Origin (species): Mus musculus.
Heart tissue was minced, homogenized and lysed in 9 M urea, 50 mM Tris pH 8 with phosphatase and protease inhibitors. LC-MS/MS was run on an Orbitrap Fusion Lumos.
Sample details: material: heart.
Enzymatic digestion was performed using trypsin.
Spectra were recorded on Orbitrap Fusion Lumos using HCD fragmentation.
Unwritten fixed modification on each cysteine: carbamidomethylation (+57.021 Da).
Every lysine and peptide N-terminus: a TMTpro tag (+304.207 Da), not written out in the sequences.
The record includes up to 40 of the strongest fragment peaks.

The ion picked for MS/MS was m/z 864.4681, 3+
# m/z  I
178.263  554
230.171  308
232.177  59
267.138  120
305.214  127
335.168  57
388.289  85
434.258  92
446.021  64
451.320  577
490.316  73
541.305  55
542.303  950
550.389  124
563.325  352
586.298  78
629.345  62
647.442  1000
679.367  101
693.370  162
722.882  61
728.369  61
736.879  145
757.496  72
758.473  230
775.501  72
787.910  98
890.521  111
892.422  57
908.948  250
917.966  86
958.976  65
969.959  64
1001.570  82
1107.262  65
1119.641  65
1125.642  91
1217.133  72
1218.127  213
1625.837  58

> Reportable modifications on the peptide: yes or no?
No modifications to list.

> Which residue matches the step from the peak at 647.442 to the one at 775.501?
That is a gap of 128.059, so it matches glutamine (Q) (residue mass 128.059).

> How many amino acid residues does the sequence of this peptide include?
Residues: 15.

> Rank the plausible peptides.
EKGSDMESTQDQPVK, high, 99%

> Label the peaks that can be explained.
| m/z | ion |
|---|---|
| 305.214 | cleaved tag |
| 434.258 | b1 |
| 451.320 | y1 |
| 550.389 | y2 |
| 563.325 | b5++ |
| 647.442 | y3 |
| 693.370 | b7++ |
| 728.369 | b8-NH3++ |
| 736.879 | b8++ |
| 758.473 | y4-NH3 |
| 775.501 | y4 |
| 890.521 | y5 |
| 908.948 | b11++ |
| 1119.641 | y7 |
| 1125.642 | b5 |

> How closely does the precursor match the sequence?
Computed m/z 864.4649, giving +3.6 ppm error.

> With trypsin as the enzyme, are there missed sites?
The peptide has 1, after K2.

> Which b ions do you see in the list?
b1, b5, b7, b8 and b11.

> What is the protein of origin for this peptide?
Glycylpeptide N-tetradecanoyltransferase 1 (Nmt1, O70310), residues 66 to 80.